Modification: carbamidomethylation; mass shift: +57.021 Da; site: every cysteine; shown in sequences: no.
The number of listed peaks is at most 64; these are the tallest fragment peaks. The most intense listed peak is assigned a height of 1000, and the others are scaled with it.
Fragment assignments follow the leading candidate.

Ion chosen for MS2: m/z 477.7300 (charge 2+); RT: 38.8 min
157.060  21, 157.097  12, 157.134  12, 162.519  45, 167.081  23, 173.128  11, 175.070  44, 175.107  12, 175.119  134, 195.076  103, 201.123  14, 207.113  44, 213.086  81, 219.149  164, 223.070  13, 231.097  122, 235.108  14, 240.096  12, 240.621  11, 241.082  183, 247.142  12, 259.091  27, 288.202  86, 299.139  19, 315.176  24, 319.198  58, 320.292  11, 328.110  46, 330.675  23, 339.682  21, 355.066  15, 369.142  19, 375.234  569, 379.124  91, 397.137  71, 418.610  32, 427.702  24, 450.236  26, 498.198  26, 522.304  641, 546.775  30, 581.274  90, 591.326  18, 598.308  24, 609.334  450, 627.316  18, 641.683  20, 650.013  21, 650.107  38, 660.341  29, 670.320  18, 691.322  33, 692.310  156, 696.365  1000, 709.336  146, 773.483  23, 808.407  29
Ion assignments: 157.06: int(SS-H2O), 173.13: int(SL-CO), 175.07: int(SS), 175.12: y1, 201.12: int(SL), 207.11: int(SF-CO), 231.10: a2, 235.11: int(SF), 241.08: b2-H2O, 259.09: b2, 288.20: y2, 328.11: b3-H2O, 339.68: y6-H2O^2+, 375.23: y3, 522.30: y4, 591.33: y5-H2O, 609.33: y5, 696.37: y6
Candidate peptides:
1) EESSFSLR | 99%
Modified residues: none; Error: +0.0 ppm; Backbone bonds with an ion: 6 of 7

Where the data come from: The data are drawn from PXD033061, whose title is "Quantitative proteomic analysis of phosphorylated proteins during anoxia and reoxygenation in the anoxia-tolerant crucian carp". The sample is from Carassius carassius. Sample details: material: brain; extract: phosphopeptides (TiO2 enrichment). Digestion: trypsin. Instrument for these spectra: Q Exactive.